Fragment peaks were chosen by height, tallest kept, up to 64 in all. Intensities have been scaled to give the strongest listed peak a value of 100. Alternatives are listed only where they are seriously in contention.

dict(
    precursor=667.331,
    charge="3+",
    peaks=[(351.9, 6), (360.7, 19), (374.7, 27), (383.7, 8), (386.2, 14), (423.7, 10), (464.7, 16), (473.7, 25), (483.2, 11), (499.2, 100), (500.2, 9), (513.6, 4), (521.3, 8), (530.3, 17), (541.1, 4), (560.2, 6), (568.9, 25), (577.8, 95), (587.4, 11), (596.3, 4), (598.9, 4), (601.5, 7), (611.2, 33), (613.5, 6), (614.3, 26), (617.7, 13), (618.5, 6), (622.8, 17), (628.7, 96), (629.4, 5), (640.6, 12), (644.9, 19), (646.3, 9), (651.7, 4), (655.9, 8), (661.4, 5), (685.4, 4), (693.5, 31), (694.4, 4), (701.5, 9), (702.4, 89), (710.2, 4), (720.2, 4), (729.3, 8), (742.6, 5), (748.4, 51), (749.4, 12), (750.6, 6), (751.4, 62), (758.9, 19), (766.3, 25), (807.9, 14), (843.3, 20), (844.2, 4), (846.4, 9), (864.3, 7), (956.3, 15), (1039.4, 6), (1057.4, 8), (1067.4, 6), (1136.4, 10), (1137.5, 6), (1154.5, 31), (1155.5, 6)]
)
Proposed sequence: (tmt)-ALS(ph)QHPTLNDDLPNR (prob. 99%)
Modified residues: a TMT 6/10/11-plex tag on the N-terminus and phosphorylation on S3
Backbone bonds with an ion: 10 of 14
Source protein: Flavin-containing monooxygenase 5 (FMO5, P49326)
Residues: 278-292
Species: Homo sapiens
Ion assignments: 374.7: b5-H3PO4²⁺ | 386.2: y3 | 423.7: b5²⁺ or b6-H3PO4²⁺ | 473.7: b7-H3PO4²⁺ | 499.2: y4 | 500.2: y4 13C | 530.3: b8-H3PO4²⁺ | 568.9: y10-H2O²⁺ | 577.8: y10²⁺ | 587.4: b9-H3PO4²⁺ | 596.3: y5-H2O | 611.2: b4-H3PO4 | 614.3: y5 | 644.9: b10-H3PO4²⁺ | 646.3: y11²⁺ | 693.5: b10²⁺ | 702.4: b11-H3PO4²⁺ | 710.2: y12²⁺ | 729.3: y6 | 748.4: b5-H3PO4 | 749.4: b5-H3PO4 13C | 751.4: b11²⁺ | 758.9: b12-H3PO4²⁺ | 807.9: b12²⁺ | 843.3: y7 | 844.2: y7 13C | 846.4: b5 | 864.3: b14-H3PO4²⁺ | 956.3: y8 | 1057.4: y9 | 1154.5: y10 | 1155.5: y10 13C

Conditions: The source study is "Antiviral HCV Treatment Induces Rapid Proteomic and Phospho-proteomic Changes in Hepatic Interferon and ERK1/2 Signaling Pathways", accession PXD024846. The specimen is from Homo sapiens. Experimental condition: material: liver biopsy; clinical group: chronic hepatitis C virus infection; treatment: before and after direct-acting antiviral therapy mixed in TMT plex. The instrument used was Orbitrap Fusion. Fragments were measured at unit resolution, so match them within 0.5 m/z.